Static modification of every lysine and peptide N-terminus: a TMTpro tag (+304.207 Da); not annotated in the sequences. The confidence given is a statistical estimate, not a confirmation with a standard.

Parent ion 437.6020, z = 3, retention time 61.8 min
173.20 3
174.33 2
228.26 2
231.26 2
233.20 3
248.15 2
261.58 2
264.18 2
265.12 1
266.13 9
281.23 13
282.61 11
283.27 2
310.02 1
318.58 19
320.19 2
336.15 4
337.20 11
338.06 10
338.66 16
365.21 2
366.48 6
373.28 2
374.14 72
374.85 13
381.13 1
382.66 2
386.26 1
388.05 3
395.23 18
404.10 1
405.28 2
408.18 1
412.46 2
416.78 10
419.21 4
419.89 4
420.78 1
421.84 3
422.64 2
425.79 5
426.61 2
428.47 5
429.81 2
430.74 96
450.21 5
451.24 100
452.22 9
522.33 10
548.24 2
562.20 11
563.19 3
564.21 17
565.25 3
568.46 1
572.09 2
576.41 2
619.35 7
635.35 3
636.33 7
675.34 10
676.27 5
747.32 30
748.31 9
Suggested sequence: GGEQLAK (0.55) or GGEQAIK (0.15) or DAANLAK (0.10)
More than one peptide fits the precursor and some of the fragments.
Neutral mass: 1309.784 Da
Peak assignments for the first candidate: 338.66 (b4 2+) | 395.23 (b5 2+) | 419.21 (b2) | 430.74 (b6 2+) | 451.24 (y1) | 452.22 (y1 13C) | 522.33 (y2) | 635.35 (y3)

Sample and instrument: This sample is of Homo sapiens origin. The sample: strain: THP-1; material: cells, anti-FLAG immunoprecipitate; treatment: anti-FLAG pull-down; mixed bait: parental, FLAG-KANSL2, FLAG-KANSL3, FLAG-KAT8. Enzymatic digestion was performed using trypsin. Acquisition details: instrument Orbitrap Fusion Lumos, fragmentation CID. Low-resolution MS/MS; allow 0.5 m/z on fragment masses.